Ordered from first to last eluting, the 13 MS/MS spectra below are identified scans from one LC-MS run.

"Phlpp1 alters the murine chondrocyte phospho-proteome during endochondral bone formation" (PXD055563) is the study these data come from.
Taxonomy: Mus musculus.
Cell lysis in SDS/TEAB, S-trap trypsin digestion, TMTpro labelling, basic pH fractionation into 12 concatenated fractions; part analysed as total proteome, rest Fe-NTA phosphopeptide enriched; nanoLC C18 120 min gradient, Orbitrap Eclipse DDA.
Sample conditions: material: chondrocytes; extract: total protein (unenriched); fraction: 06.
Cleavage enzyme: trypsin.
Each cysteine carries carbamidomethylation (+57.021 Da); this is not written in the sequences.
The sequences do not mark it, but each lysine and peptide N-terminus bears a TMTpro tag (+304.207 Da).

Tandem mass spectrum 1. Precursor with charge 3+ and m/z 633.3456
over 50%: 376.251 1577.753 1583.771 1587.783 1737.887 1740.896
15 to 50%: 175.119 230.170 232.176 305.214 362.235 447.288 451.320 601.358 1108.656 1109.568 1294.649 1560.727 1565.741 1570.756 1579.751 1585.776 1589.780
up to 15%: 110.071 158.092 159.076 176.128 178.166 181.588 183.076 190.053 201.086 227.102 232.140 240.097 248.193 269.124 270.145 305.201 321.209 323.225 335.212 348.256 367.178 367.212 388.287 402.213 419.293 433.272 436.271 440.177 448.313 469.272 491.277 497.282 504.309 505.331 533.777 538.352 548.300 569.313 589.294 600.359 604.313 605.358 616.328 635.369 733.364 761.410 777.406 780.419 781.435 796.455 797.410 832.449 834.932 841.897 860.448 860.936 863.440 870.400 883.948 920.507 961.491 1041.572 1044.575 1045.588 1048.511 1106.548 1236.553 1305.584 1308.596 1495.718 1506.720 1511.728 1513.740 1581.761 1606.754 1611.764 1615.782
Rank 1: AQQEAERENSK - 0.90
Mods: only the fixed ones
Elemental formula: C66[13C]14H134N20[15N]4O28
Mass error: -0.0 ppm
Backbone bonds with an ion: 8 of 10
Source protein: LIM domain only 7 (Lmo7, A0AAQ4VMW3)
Location: 1271-1281
Order taken from the database: Q3-E4, E8-N9
Peaks accounted for: y1+ +K = 451.32 | y2+ +S = 538.35 | y4+ +EN = 781.44 | y5++ +R = 469.27 | y7++ +AE = 569.31 | b1+ +A = 376.25 | b2+ +Q = 504.31 | b4+ +QE = 761.41 | b5+ +A = 832.45 | b6+ +E = 961.49 | y3-NH3+ = 635.37 | y5-NH3+ = 920.51 | a1+ = 348.26 | cleaved tag = 305.21

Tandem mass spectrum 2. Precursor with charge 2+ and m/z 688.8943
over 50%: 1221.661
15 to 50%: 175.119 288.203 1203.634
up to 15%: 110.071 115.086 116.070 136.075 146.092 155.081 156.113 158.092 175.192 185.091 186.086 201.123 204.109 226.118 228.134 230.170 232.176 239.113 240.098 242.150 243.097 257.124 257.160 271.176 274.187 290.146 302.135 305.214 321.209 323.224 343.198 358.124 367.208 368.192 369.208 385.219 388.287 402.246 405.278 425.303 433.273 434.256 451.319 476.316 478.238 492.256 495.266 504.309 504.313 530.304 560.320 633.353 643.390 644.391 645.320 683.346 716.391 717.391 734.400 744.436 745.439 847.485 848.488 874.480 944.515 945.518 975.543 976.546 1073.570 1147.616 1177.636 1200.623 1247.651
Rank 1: QAETLQQVR - 0.99
Mods: only the fixed ones
Elemental formula: C52[13C]7H102N16[15N]2O19
Mass error: -0.3 ppm
Backbone bonds with an ion: 8 of 8
Source protein: Rab GTPase-binding effector protein 2 (Rabep2, Q91WG2)
Location: 529-537
Order taken from the database: none
Peaks accounted for: y1+ +R = 175.12 | y2+ +V = 274.19 | y3+ +Q = 402.25 | y4+ +Q = 530.30 | y5+ +L = 643.39 | y6+ +T = 744.44 | y8+ +AE = 944.52 | b1+ +Q = 433.27 | b2+ +A = 504.31 | b3+ +E = 633.35 | b4+ +T = 734.40 | b5+ +L = 847.49 | b6+ +Q = 975.54 | y1-NH3+ = 158.09 | y2-NH3+ = 257.16 | y3-NH3+ = 385.22 | b4-H2O+ = 716.39 | a1+ = 405.28 | a2+ = 476.32 | int. AET = 302.14 | int. TLQ = 343.20 | cleaved tag = 305.21

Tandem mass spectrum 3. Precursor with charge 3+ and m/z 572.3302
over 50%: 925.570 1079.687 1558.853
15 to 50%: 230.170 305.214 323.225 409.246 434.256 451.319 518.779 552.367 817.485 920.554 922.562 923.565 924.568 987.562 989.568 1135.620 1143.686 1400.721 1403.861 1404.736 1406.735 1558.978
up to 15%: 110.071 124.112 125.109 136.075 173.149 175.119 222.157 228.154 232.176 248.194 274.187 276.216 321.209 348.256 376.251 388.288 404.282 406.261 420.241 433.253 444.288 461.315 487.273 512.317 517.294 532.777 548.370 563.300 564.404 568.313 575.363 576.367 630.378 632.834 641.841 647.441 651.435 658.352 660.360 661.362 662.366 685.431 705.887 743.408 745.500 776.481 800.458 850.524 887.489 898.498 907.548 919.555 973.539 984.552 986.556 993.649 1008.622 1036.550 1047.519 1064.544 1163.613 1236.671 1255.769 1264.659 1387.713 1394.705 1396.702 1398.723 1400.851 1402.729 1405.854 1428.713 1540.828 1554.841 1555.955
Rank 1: RQLDSCVTK - 0.90
Mods: only the fixed ones
Elemental formula: C60[13C]14H129N17[15N]4O22S
Mass error: -0.3 ppm
Backbone bonds with an ion: 5 of 8
Source protein: Protein FAM136A (Fam136a, Q9CR98)
Location: 105-113
Order taken from the database: Q2-D4, S5-C6
Peaks accounted for: y1+ +K = 451.32 | y2+ +T = 552.37 | y3+ +V = 651.44 | y5+ +SC = 898.50 | b1+ +R = 461.32 | b4+ +QLD = 817.49 | b4++ = 409.25 | b6+ +SC = 1064.54 | b6++ = 532.78 | b7+ +V = 1163.61 | b8+ +T = 1264.66 | b8++ = 632.83 | b3-NH3+ = 685.43 | b4-NH3+ = 800.46 | b5-NH3+ = 887.49 | b6-NH3+ = 1047.52 | a6+ = 1036.55 | a7+ = 1135.62 | a8+ = 1236.67 | cleaved tag = 305.21

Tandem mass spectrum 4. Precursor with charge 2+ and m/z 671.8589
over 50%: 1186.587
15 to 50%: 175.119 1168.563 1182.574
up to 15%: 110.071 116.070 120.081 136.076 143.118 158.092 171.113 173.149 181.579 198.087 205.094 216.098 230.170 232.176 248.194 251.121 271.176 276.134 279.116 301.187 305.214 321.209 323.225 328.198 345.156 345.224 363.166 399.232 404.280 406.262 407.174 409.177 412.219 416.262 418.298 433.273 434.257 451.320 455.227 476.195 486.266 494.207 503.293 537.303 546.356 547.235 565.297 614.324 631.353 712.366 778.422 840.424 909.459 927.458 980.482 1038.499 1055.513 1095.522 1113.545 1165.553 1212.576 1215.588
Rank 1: EMFQSAGIR - 0.99
Mods: only the fixed ones
Elemental formula: C52[13C]7H96N14[15N]2O17S
Mass error: -0.2 ppm
Backbone bonds with an ion: 8 of 8
Source protein: CCA tRNA nucleotidyltransferase 1, mitochondrial (Trnt1, Q8K1J6)
Location: 91-99
Order taken from the database: none
Peaks accounted for: y1+ +R = 175.12 | y3+ +GI = 345.22 | y4+ +A = 416.26 | y5+ +S = 503.29 | y6+ +Q = 631.35 | y7+ +F = 778.42 | y8+ +M = 909.46 | b1+ +E = 434.26 | b2+ +M = 565.30 | b3+ +F = 712.37 | b4+ +Q = 840.42 | b5+ +S = 927.46 | b7+ +AG = 1055.51 | y1-NH3+ = 158.09 | y2-NH3+ = 271.18 | y3-NH3+ = 328.20 | y4-NH3+ = 399.23 | y5-NH3+ = 486.27 | y6-NH3+ = 614.32 | b6-H2O+ = 980.48 | a1+ = 406.26 | a2+ = 537.30 | int. SAG-H2O = 198.09 | int. SAG = 216.10 | int. FQS-H2O = 345.16 | int. FQS = 363.17 | int. MFQ = 407.17 | int. MFQS = 494.21 | F immonium = 120.08 | cleaved tag = 305.21

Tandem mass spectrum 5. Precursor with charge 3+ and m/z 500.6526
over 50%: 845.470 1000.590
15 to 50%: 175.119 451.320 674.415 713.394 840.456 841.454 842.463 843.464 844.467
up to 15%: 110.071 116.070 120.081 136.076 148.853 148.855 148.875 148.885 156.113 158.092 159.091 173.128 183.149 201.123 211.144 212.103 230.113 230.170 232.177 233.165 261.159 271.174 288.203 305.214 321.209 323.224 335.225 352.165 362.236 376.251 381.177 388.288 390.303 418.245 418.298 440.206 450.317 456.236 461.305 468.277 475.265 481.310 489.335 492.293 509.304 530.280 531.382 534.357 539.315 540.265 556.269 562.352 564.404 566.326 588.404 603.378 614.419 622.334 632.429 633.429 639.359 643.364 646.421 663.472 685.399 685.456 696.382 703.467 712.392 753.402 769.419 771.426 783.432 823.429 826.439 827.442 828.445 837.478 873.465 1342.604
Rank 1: IANAYVIK - 0.90
Mods: only the fixed ones
Elemental formula: C58[13C]14H120N12[15N]4O17
Mass error: -0.6 ppm
Backbone bonds with an ion: 7 of 7
Source protein: Regulator of microtubule dynamics protein 1 (Rmdn1, Q9DCV4)
Location: 179-186
Order taken from the database: none
Peaks accounted for: y1+ +K = 451.32 | y2+ +I = 564.40 | y3+ +V = 663.47 | b1+ +I = 418.30 | b2+ +A = 489.34 | b3+ +N = 603.38 | b4+ +A = 674.42 | b5+ +Y = 837.48 | a1+ = 390.30 | a4+ = 646.42 | Y immonium = 136.08 | cleaved tag = 305.21

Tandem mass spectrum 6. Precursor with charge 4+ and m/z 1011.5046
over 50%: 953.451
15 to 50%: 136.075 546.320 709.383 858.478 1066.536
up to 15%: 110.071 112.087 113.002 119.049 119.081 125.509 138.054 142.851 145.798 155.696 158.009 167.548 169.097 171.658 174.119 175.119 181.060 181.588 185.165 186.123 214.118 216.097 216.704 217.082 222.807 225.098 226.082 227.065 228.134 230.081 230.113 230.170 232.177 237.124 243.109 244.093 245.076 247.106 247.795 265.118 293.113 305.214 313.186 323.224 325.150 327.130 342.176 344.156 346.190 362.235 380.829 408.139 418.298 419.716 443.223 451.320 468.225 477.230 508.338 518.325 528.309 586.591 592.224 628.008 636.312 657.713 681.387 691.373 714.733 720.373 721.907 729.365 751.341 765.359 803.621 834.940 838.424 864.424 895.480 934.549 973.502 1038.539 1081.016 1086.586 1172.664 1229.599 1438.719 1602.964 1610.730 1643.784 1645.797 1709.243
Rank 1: GPSYEDLYTQNVVINMDDQDDVHRPSLEGK - 0.90
Mods: only the fixed ones
Elemental formula: C162[13C]14H274N42[15N]4O60S
Mass error: +0.4 ppm
Backbone bonds with an ion: 10 of 29
Source protein: General transcription factor IIE subunit 1 (Gtf2e1, Q9D0D5)
Location: 243-272
Order taken from the database: P2-S3, T9-R24, P25-E28
Peaks accounted for: y1+ +K = 451.32 | y2+ +G = 508.34 | y6+ = 934.55 | b1+ +G = 362.24 | b3+ +PS = 546.32 | b4+ +Y = 709.38 | b5+ +E = 838.42 | b6+ +D = 953.45 | b7+ +L = 1066.54 | b8+ +Y = 1229.60 | b3-H2O+ = 528.31 | b4-H2O+ = 691.37 | a3+ = 518.33 | a4+ = 681.39 | a7+ = 1038.54 | int. NV-CO = 186.12 | int. NV = 214.12 | int. DQ-CO = 216.10 | int. ED-CO = 217.08 | int. ED-H2O = 227.07 | int. IN = 228.13 | int. TQ = 230.11 | int. YT-CO = 237.12 | int. QN = 243.11 | int. DQ = 244.09 | int. ED = 245.08 | int. YT-H2O = 247.11 | int. YT = 265.12 | int. YE = 293.11 | int. NVV = 313.19 | int. QNV = 342.18 | int. TQN = 344.16 | int. YED = 408.14 | int. TQNV = 443.22 | int. PSYED = 592.22 | H immonium = 110.07 | R-NH3 immonium = 112.09 | Y immonium = 136.08 | cleaved tag = 305.21

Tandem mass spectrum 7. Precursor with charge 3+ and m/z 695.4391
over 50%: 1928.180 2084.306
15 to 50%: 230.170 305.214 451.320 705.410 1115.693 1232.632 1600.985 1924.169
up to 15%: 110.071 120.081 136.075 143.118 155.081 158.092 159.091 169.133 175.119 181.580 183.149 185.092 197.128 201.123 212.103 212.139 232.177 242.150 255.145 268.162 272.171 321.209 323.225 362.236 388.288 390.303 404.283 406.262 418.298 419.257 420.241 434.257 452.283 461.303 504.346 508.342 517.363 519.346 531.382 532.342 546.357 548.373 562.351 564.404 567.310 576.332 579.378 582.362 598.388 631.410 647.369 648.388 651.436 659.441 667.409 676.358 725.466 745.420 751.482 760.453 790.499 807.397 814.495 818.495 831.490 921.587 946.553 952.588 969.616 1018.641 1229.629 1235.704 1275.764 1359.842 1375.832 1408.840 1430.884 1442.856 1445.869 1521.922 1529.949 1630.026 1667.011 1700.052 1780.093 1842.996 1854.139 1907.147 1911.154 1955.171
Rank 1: LQLGPRPPPVAVAVIPR - 0.99
Mods: only the fixed ones
Elemental formula: C91[13C]7H167N25[15N]2O22
Mass error: +0.0 ppm
Backbone bonds with an ion: 13 of 16
Source protein: Cyclin-dependent kinase inhibitor 1C (Cdkn1c, P49919)
Location: 104-120
Order taken from the database: G4-R6, P9-V10
Peaks accounted for: y1+ +R = 175.12 | y2+ +P = 272.17 | y7+ = 725.47 | y9+ +PV = 921.59 | y10+ +P = 1018.64 | y11+ +P = 1115.69 | y16+ = 1667.01 | b1+ +L = 418.30 | b2+ +Q = 546.36 | b3+ +L = 659.44 | b6+ +GPR = 969.62 | b8++ +PP = 582.36 | b10+ +PV = 1359.84 | b11+ +A = 1430.88 | b12+ +V = 1529.95 | b13+ +A = 1600.99 | b14+ +V = 1700.05 | y1-NH3+ = 158.09 | y2-NH3+ = 255.15 | y14-NH3+ = 1408.84 | y15-NH3+ = 1521.92 | b6-NH3+ = 952.59 | a1+ = 390.30 | precursor+ = 2084.31 | int. AVA = 242.15 | cleaved tag = 305.21

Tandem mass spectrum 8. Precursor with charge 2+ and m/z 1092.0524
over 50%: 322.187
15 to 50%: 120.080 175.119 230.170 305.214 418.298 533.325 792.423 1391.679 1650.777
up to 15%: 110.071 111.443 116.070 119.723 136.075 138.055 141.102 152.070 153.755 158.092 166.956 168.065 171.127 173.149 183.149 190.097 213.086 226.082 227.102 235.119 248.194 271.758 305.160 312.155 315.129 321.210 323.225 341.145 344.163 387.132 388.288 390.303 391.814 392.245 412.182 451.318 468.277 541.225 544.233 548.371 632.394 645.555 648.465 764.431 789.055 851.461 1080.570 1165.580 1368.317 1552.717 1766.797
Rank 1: IDVCPENAEVTLTDFR - 0.99
Mods: only the fixed ones
Elemental formula: C88[13C]7H152N22[15N]2O32S
Mass error: +0.1 ppm
Backbone bonds with an ion: 8 of 15
Order taken from the database: P5-E6, N7-E9, V10-D14
Peaks accounted for: y1+ +R = 175.12 | y2+ +F = 322.19 | y7+ = 851.46 | y10+ +NAE = 1165.58 | y12+ +PE = 1391.68 | y14+ +VC = 1650.78 | b1+ +I = 418.30 | b2+ +D = 533.33 | b3+ +V = 632.39 | b4+ +C = 792.42 | y1-NH3+ = 158.09 | y2-NH3+ = 305.16 | a1+ = 390.30 | a4+ = 764.43 | int. PE = 227.10 | int. ENA = 315.13 | int. PEN = 341.15 | int. CPE = 387.13 | int. PENA = 412.18 | int. PENAE = 541.23 | F immonium = 120.08 | cleaved tag = 305.21

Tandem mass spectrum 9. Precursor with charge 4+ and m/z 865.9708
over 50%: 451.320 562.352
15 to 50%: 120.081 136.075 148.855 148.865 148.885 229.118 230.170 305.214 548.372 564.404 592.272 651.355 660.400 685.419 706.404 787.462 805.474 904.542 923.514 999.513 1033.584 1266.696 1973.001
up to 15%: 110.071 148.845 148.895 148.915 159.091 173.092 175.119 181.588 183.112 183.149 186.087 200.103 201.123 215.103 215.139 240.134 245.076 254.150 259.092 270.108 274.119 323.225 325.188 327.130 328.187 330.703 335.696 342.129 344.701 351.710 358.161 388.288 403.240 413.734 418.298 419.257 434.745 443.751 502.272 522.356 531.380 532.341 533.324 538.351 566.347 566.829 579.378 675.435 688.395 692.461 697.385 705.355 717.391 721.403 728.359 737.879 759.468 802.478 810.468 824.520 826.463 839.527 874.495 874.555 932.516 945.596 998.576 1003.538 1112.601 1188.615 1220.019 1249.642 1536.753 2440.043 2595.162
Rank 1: NIQVDEANLLTWQGLIVPDNPPYDK - 0.99
Mods: only the fixed ones
Elemental formula: C145[13C]14H248N34[15N]4O47
Mass error: +0.2 ppm
Backbone bonds with an ion: 12 of 24
Source protein: Ubiquitin-conjugating enzyme E2 L3 (Ube2l3, P68037)
Location: 24-48
Order taken from the database: A7-N8, L9-V17, P18-N20, P22-Y23
Peaks accounted for: y1+ +K = 451.32 | y2+ +D = 566.35 | y4+ +PY = 826.46 | y4++ = 413.73 | y5+ +P = 923.51 | y8+ +PDN = 1249.64 | b1+ +N = 419.26 | b2+ +I = 532.34 | b3+ +Q = 660.40 | b4+ +V = 759.47 | b5+ +D = 874.50 | b6+ +E = 1003.54 | b8+ +AN = 1188.62 | int. PDN = 327.13 | Y immonium = 136.08 | W immonium = 159.09 | cleaved tag = 305.21

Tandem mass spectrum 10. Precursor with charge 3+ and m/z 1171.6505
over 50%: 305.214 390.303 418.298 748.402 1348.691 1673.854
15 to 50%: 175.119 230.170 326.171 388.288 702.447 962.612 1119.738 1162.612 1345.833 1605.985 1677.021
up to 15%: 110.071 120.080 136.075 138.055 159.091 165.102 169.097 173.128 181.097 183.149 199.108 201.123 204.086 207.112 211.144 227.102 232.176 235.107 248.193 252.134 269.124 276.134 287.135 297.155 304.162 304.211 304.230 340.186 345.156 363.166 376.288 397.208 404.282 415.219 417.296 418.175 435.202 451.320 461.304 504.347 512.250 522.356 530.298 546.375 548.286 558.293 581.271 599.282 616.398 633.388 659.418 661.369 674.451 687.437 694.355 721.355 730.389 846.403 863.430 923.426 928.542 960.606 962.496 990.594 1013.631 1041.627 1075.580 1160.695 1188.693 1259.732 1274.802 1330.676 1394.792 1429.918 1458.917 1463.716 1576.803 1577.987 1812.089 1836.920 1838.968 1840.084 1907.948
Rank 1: IPTAKPELFAYPLDWSIVDSILMER - 0.99
Mods: only the fixed ones
Elemental formula: C152[13C]14H260N32[15N]4O44S
Mass error: +0.3 ppm
Backbone bonds with an ion: 22 of 24
Source protein: RNA-binding protein 25 (Rbm25, B2RY56)
Location: 740-764
Order taken from the database: P2-T3, P6-E7
Peaks accounted for: y1+ +R = 175.12 | y2+ +E = 304.16 | y3+ +M = 435.20 | y4+ +L = 548.29 | y5+ +I = 661.37 | y6+ +S = 748.40 | y7+ +D = 863.43 | y8+ +V = 962.50 | y9+ +I = 1075.58 | y10+ +S = 1162.61 | y11+ +W = 1348.69 | y12+ +D = 1463.72 | y13+ +L = 1576.80 | y14+ +P = 1673.85 | y15+ +Y = 1836.92 | y16+ +A = 1907.95 | b1+ +I = 418.30 | b3+ +PT = 616.40 | b4+ +A = 687.44 | b5+ +K = 1119.74 | b7+ +PE = 1345.83 | b8+ +L = 1458.92 | b9+ +F = 1605.99 | b10+ +A = 1677.02 | b11+ +Y = 1840.08 | y2-NH3+ = 287.14 | y3-NH3+ = 418.18 | y6-H2O+ = 730.39 | y7-NH3+ = 846.40 | y11-H2O+ = 1330.68 | a1+ = 390.30 | a9+ = 1577.99 | a11+ = 1812.09 | int. SI-CO = 173.13 | int. PT-H2O = 181.10 | int. PL-CO = 183.15 | int. PT = 199.11 | int. SI = 201.12 | int. AY-CO = 207.11 | int. PL = 211.14 | int. PE = 227.10 | int. AY = 235.11 | int. PLD = 326.17 | int. PEL = 340.19 | int. SIVD = 415.22 | int. AK = 504.35 | int. PLDW = 512.25 | int. PELFA = 558.29 | int. PLDWS = 599.28 | int. PTAK = 702.45 | int. PELFAY = 721.36 | int. PTAKPE = 928.54 | F immonium = 120.08 | Y immonium = 136.08 | W immonium = 159.09 | cleaved tag = 305.21

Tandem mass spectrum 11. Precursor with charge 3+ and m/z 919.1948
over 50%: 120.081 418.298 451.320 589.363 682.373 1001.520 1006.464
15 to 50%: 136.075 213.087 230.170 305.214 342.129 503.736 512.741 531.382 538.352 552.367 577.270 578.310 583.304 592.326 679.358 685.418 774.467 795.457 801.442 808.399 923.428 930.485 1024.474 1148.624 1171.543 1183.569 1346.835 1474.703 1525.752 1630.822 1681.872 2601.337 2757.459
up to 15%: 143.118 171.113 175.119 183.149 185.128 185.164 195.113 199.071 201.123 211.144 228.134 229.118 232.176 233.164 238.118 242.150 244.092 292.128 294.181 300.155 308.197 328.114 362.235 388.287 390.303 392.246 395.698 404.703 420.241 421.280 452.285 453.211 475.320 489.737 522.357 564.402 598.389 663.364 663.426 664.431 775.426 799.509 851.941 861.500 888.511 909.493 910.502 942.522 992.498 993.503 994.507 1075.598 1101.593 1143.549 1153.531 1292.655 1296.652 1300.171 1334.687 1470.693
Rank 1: DYVLNCNILPPLLQLFSK - 0.99
Mods: only the fixed ones
Elemental formula: C116[13C]14H209N25[15N]4O33S
Mass error: -0.5 ppm
Backbone bonds with an ion: 11 of 17
Source protein: Importin subunit alpha-5 (Kpna1, Q60960)
Location: 205-222
Order taken from the database: C6-N7, P10-L15
Peaks accounted for: y1+ +K = 451.32 | y2+ +S = 538.35 | y3+ +F = 685.42 | y9+ = 1346.84 | b1+ +D = 420.24 | b2+ +Y = 583.30 | b3+ +V = 682.37 | b4+ +L = 795.46 | b5+ +N = 909.49 | b7+ +CN = 1183.57 | b8+ +I = 1296.65 | a1+ = 392.25 | int. LPP = 308.20 | int. ILPP = 421.28 | int. PLLQ = 452.29 | F immonium = 120.08 | Y immonium = 136.08 | cleaved tag = 305.21

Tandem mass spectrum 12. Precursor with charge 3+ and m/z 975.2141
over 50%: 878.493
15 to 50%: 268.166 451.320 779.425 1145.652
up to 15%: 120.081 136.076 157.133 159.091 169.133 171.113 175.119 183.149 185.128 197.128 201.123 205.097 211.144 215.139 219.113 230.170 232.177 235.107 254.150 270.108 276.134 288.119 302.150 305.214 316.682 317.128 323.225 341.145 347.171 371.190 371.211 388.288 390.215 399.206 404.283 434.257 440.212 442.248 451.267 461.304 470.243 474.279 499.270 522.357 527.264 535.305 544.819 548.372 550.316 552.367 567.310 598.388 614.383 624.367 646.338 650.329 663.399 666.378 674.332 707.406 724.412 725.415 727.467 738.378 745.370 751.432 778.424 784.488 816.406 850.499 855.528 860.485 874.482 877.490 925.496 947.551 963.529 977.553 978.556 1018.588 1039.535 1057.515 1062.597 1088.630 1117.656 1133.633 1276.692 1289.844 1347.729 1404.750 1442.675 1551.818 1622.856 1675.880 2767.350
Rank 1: ETPFVPIGMAGFAAIVAYGLYK - 0.99
Mods: only the fixed ones
Elemental formula: C128[13C]14H217N25[15N]4O34S
Mass error: -0.3 ppm
Backbone bonds with an ion: 18 of 21
Source protein: HIG1 domain family member 1A, mitochondrial (Higd1a, Q9JLR9)
Location: 26-47
Order taken from the database: P3-F4, P6-I7, A14-I15
Peaks accounted for: y1+ +K = 451.32 | y2+ +Y = 614.38 | y3+ +L = 727.47 | y4+ +G = 784.49 | y5+ +Y = 947.55 | y5++ = 474.28 | y6+ +A = 1018.59 | y7+ +V = 1117.66 | b1+ +E = 434.26 | b2+ +T = 535.31 | b4+ +PF = 779.43 | b5+ +V = 878.49 | b7+ +PI = 1088.63 | b8+ +G = 1145.65 | b9+ +M = 1276.69 | b10+ +A = 1347.73 | b11+ +G = 1404.75 | b12+ +F = 1551.82 | b13+ +A = 1622.86 | b5-H2O+ = 860.49 | b14-H2O+ = 1675.88 | a4+ = 751.43 | a5+ = 850.50 | int. AI-CO = 157.13 | int. VP-CO = 169.13 | int. IG = 171.11 | int. PI-CO = 183.15 | int. AI = 185.13 | int. VP = 197.13 | int. GF = 205.10 | int. PI = 211.14 | int. FA = 219.11 | int. AY = 235.11 | int. PIG = 268.17 | int. AGF = 276.13 | int. GMAG = 317.13 | int. AGFA = 347.17 | int. PIGM = 399.21 | int. PIGMA = 470.24 | int. PIGMAG = 527.26 | F immonium = 120.08 | Y immonium = 136.08 | cleaved tag = 305.21

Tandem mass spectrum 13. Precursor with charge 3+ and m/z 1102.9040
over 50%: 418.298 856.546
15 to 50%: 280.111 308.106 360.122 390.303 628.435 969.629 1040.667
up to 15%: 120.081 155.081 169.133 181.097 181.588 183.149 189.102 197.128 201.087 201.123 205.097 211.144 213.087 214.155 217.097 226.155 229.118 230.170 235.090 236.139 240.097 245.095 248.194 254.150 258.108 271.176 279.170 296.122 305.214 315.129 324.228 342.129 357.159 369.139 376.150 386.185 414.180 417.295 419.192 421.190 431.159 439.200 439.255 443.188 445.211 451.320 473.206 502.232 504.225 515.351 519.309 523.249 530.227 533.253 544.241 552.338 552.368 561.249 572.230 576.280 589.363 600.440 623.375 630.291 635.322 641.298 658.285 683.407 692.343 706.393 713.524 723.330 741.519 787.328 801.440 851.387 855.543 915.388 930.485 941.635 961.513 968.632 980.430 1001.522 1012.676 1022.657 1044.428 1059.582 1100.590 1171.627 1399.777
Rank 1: LPIIDIAPM[+15.9949]DIGGAEQEFGVDIGPVCFL - 0.90
Mods: oxidation on M9
Elemental formula: C144[13C]7H237N31[15N]2O45S2
Mass error: +0.4 ppm
Backbone bonds with an ion: 12 of 27
Source protein: Collagen alpha-1(II) chain (Col2a1, P28481)
Location: 1460-1487
Order taken from the database: P8-D10, I11-I22, P24-V25, F27-L28
Peaks accounted for: y2+ +FL = 279.17 | y3+ +C = 439.20 | y5+ +PV = 635.32 | y6+ +G = 692.34 | b1+ +L = 418.30 | b2+ +P = 515.35 | b3+ +I = 628.44 | b4+ +I = 741.52 | b5+ +D = 856.55 | b6+ +I = 969.63 | b7+ +A = 1040.67 | b10+ +PM[+15.9949]D = 1399.78 | y3-H2O+ = 421.19 | b7-H2O+ = 1022.66 | a1+ = 390.30 | a3+ = 600.44 | a4+ = 713.52 | a6+ = 941.64 | a7+ = 1012.68 | int. GP = 155.08 | int. PV-CO = 169.13 | int. PI-CO = 183.15 | int. PV = 197.13 | int. AE = 201.09 | int. ID-CO = 201.12 | int. FG = 205.10 | int. PI = 211.14 | int. ID = 229.12 | int. EQ-H2O = 240.10 | int. PM[+15.9949] = 245.10 | int. GPV = 254.15 | int. EQ = 258.11 | int. CF-CO = 280.11 | int. CF = 308.11 | int. GGAE = 315.13 | int. PII = 324.23 | int. PVC = 357.16 | int. PM[+15.9949]D = 360.12 | int. GPVC = 414.18 | int. FGVD = 419.19 | int. APM[+15.9949]D = 431.16 | int. PIID = 439.26 | int. PM[+15.9949]DI = 473.21 | int. PVCF = 504.23 | int. PM[+15.9949]DIG = 530.23 | int. PIIDI = 552.34 | int. PIIDIA = 623.38 | F immonium = 120.08 | cleaved tag = 305.21